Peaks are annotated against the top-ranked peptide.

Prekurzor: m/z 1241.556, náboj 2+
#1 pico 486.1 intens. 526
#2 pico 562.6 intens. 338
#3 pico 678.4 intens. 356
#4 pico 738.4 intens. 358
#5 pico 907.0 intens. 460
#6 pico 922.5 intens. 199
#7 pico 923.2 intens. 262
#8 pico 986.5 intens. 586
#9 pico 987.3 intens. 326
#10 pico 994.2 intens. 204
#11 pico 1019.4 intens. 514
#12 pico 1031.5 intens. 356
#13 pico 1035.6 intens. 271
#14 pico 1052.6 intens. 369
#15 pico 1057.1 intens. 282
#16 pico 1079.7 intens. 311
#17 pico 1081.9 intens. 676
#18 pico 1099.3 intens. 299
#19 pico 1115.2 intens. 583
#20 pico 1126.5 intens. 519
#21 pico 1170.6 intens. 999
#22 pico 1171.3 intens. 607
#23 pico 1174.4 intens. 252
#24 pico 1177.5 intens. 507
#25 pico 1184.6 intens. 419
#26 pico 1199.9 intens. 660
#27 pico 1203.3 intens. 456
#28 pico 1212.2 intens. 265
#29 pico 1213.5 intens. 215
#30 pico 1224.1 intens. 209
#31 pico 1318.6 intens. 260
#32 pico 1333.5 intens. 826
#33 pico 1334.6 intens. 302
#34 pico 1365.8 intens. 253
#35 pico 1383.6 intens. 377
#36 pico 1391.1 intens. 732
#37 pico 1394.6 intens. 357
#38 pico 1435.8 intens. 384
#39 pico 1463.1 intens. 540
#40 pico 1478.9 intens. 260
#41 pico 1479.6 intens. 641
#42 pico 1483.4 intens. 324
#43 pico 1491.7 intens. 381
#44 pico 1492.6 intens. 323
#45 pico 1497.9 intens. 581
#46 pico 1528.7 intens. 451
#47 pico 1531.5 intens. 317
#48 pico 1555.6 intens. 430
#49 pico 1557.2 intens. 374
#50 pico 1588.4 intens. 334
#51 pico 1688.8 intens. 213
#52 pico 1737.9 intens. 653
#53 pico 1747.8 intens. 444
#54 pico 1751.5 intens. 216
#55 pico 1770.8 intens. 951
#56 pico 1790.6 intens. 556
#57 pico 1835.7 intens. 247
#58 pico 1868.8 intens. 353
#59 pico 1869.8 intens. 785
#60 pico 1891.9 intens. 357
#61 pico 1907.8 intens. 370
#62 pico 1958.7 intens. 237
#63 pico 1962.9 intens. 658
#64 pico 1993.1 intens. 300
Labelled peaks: 986.5 [y8], 1099.3 [y9], 1170.6 [y10], 1333.5 [y11], 1491.7 [y13], 1868.8 [y16], 1177.5 [y21++], 1383.6 [b13], 1365.8 [b13-H2O], 1478.9 [b14-H2O], 987.3 [y8 iso1], 1334.6 [y11 iso1], 1492.6 [y13 iso1]
Peptide candidates:
  ENGSIIVYDSAYAIYM[Oxidation]SDDSPR, probability 90%
Molecular formula: C107H160N26O40S
Explained intensity: 21%
Cleavages seen: 7 of 21
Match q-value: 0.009
Protein match: Aminotransferase class I/classII large domain-containing protein (KP509_13G050800, A0A8T2TFE8)
Protein's organism: Ceratopteris richardii
Observed mass: 2481.097 Da

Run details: The sample was sourced from Ceratopteris richardii. Experimental condition: run type: fraction series; material: frond extract; extract: native extract, size exclusion chromatography. Digestion enzyme: trypsin. The measurements were made on Orbitrap Fusion. Expect fragment mass errors of up to 0.5 m/z.